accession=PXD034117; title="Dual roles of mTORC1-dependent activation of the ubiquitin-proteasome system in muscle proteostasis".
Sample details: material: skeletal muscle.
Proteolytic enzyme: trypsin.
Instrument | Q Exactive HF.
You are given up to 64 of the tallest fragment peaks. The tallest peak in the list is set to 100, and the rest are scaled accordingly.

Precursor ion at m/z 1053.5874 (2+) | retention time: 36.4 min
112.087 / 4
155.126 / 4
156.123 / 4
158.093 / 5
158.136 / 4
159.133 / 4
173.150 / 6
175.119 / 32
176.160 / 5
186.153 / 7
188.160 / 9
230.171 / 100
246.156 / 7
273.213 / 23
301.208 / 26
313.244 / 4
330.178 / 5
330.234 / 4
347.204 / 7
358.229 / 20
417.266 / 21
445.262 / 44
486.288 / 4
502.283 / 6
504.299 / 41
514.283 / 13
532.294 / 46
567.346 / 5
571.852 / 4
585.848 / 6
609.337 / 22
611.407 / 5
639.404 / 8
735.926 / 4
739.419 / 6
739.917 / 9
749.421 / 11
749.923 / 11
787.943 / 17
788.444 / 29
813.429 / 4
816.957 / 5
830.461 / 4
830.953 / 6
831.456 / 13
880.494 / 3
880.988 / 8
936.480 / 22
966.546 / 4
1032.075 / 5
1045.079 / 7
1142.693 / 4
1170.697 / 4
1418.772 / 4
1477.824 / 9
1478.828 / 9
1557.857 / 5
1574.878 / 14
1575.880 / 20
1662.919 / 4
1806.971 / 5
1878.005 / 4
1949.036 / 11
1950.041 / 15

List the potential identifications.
{"(tmt)-AGSSPPSK(tmt)PTEYVTAR": "99%"}

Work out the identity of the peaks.
175.119 = y1+, 246.156 = y2+, 347.204 = y3+, 609.337 = y5+, 936.480 = y8+, 1477.824 = y11+, 739.419 = y11++, 1574.878 = y12+, 787.943 = y12++, 831.456 = y13++, 301.208 = b1+, 358.229 = b2+, 445.262 = b3+, 532.294 = b4+, 813.429 = b7+, 1170.697 = b8+, 585.848 = b8++, 749.421 = b11++, 830.953 = b12++, 880.494 = b13++, 158.093 = y1-NH3+, 330.178 = y3-NH3+, 1557.857 = y12-NH3+, 514.283 = b4-H2O+, 273.213 = a1+, 330.234 = a2+, 417.266 = a3+, 504.299 = a4+, 1142.693 = a8+, 1045.079 = prec-NH3++, 639.404 = PPSK(tmt) internal, 112.087 = imm R-NH3, 230.171 = intact tag, 739.917 = y11++ isotope, 749.923 = b11++ isotope, 788.444 = y12++ isotope, 1478.828 = y11+ isotope, 1575.880 = y12+ isotope

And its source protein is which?
Titin (Ttn, A2ASS6), residues 20961 to 20976.

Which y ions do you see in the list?
y1, y2, y3, y5, y8, y11, y12 and y13.

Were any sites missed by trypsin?
No, none.